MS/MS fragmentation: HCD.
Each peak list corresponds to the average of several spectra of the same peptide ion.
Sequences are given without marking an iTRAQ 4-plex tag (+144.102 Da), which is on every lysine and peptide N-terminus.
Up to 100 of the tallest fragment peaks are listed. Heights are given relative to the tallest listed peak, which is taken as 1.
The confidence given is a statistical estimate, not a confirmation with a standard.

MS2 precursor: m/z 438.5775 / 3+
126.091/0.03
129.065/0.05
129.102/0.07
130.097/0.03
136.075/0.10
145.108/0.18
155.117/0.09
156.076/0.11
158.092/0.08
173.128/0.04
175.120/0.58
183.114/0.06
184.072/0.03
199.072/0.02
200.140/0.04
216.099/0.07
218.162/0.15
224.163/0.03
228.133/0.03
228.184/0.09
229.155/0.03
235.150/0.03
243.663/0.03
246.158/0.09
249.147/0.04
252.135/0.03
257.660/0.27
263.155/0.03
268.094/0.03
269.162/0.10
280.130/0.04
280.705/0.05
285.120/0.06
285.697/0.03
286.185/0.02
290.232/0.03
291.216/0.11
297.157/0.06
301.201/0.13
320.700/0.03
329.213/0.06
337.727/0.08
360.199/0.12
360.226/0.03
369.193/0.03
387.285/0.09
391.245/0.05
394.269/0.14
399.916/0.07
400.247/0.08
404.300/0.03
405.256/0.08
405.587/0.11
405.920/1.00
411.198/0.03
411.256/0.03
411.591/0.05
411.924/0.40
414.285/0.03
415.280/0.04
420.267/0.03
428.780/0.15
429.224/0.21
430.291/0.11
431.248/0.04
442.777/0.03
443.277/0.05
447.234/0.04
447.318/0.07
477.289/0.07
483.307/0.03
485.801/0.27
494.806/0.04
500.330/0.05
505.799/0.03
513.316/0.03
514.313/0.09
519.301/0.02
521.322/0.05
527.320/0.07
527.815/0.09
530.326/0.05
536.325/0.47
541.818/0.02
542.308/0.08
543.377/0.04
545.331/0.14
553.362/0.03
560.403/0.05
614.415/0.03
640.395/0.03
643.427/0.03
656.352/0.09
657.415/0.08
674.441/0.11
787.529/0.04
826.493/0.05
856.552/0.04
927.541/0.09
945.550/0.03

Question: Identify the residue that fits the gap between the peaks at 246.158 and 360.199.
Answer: The spacing of 114.041 matches asparagine (N), whose residue mass is 114.043.

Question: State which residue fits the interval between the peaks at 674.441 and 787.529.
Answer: The two peaks differ by 113.088; this matches leucine or isoleucine (L/I), residue mass 113.084.

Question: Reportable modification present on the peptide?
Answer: Yes. Present: phosphorylation on S3.

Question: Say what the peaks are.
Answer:
175.120  y1
447.318  y2
224.163  y2^2
560.403  y3
280.705  y3^2
674.441  y4
337.727  y4^2
787.529  y5
394.269  y5^2
246.158  b1
360.199  b2
158.092  y1-NH3
430.291  y2-NH3
543.377  y3-NH3
657.415  y4-NH3
329.213  y4-NH3^2
856.552  y6-H3PO4
428.780  y6-H3PO4^2
485.801  y7-H3PO4^2
429.224  b3-H3PO4
542.308  b4-H3PO4
656.352  b5-H3PO4
521.322  b7-H3PO4^2
218.162  a1
405.920  precursor-H3PO4^3
200.140  LN-CO internal
228.133  LN internal
500.330  NIK internal
145.108  tag ion

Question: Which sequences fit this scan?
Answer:
#1 TNS[Phospho]LNIKR - 0.99

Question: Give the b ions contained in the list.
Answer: b1 and b2.

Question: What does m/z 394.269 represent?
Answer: mz=394.269; ion=y5^2; description=the last 5 residues (LNIKR), charge 2+

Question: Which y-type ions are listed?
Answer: y1, y2, y3, y4 and y5.